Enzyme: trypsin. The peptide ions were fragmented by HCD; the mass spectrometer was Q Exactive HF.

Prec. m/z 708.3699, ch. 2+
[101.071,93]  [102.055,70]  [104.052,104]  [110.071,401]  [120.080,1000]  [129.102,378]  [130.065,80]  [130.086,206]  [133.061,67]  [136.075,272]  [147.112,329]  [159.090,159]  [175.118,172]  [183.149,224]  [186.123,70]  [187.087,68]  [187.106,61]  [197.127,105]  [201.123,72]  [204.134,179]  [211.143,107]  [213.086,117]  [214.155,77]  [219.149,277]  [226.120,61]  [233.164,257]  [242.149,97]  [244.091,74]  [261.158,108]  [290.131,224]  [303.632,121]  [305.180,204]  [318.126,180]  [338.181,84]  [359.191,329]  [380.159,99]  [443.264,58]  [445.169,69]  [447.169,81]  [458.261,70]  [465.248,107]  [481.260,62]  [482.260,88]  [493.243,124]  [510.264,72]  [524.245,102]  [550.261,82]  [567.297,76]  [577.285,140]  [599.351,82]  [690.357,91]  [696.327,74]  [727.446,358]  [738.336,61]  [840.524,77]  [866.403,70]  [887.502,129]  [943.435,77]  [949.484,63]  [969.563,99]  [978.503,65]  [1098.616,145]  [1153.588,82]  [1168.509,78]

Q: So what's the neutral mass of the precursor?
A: With 1.00728 as the proton mass, (m/z − 1.00728) × 2 = 1414.725 Da.

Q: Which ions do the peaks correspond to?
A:
147.112 y1 +K
727.446 y6
840.524 y7 +L
969.563 y8 +E
1098.616 y9 +E
318.126 b2 +MW
447.169 b3 +E
129.102 y1-H2O
130.086 y1-NH3
290.131 a2
445.169 int WEE
102.055 immonium E
104.052 immonium M
159.090 immonium W

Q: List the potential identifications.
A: MWEELPEVVRK
Conf.: 0.99

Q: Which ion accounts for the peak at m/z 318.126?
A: m/z 318.126 is assigned as b2, that is, the first 2 residues (MW), charge 1+.

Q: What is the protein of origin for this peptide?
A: D-beta-hydroxybutyrate dehydrogenase, mitochondrial (BDH1, Q02338, Homo sapiens), residues 260 to 270.

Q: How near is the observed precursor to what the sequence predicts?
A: Calculation gives m/z 708.3712, hence an error of -1.9 ppm.